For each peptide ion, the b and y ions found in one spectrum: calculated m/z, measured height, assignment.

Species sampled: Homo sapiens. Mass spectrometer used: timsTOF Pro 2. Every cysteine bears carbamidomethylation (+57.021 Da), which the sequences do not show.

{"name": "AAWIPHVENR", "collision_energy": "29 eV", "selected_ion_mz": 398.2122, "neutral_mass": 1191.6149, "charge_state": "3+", "x": [517.273,751.385,327.670,418.204,376.196,864.469,289.162,654.332,1050.548], "h": [1.000,0.861,0.749,0.656,0.537,0.424,0.411,0.331,0.179], "assignment": ["y4","y6","y5^2","y3","y6^2","y7","y2","y5","y8"]}

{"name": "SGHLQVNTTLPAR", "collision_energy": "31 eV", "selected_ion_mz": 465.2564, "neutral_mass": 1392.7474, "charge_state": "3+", "x": [557.341,419.214,246.156,282.120,622.331,395.204,343.209,523.262,456.293,837.421,658.388,772.431,736.374], "h": [1.000,0.512,0.484,0.474,0.465,0.456,0.442,0.442,0.437,0.354,0.274,0.256,0.223], "assignment": ["y5","b8^2","y2","b3","b6","b4","y3","b5","y4","b8","y6","y7","b7"]}

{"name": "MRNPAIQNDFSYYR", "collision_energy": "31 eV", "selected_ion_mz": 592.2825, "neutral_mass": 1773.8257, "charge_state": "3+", "x": [570.282,850.373,735.346,402.192,588.278,1040.494,964.416,501.246,925.467,520.751,811.424,1092.474,683.366], "h": [1.000,0.471,0.425,0.394,0.389,0.352,0.326,0.270,0.270,0.264,0.259,0.166,0.057], "assignment": ["b5","y6","y5","b3","y4","b9","y7","y3","b8","b9^2","b7","y8","b6"]}

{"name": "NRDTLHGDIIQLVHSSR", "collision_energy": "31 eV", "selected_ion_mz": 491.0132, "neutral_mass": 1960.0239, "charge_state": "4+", "x": [698.394,688.868,600.310,486.242,470.272,826.453,349.701,487.226,568.296,369.188,455.212,632.326,511.754,397.699,386.178,1224.670,681.368,737.369,909.417,349.183,794.390,585.310,1135.585,939.537,1052.621,1022.501], "h": [1.000,0.976,0.945,0.853,0.767,0.742,0.681,0.675,0.632,0.601,0.515,0.509,0.497,0.448,0.374,0.368,0.344,0.319,0.294,0.288,0.282,0.245,0.215,0.147,0.117,0.068], "assignment": ["y6","b12^2","b5","y4","y8^2","y7","y6^2","b4","b10^2","b6^2","b8^2","b11^2","b9^2","b7^2","b3","y11","y12^2","b6","b8","y3","b7","y5","b10","y8","y9","b9"]}

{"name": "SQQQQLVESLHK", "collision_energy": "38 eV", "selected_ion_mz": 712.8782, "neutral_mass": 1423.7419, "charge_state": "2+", "x": [484.288,397.256,284.172,713.358,344.156,472.215,216.098,613.330,712.399,1209.659,953.541,1081.600,825.483,1337.717,600.274], "h": [1.000,0.876,0.716,0.550,0.515,0.444,0.426,0.426,0.331,0.331,0.325,0.308,0.296,0.284,0.160], "assignment": ["y4","y3","y2","b6","b3","b4","b2","y5","y6","y10","y8","y9","y7","y11","b5"]}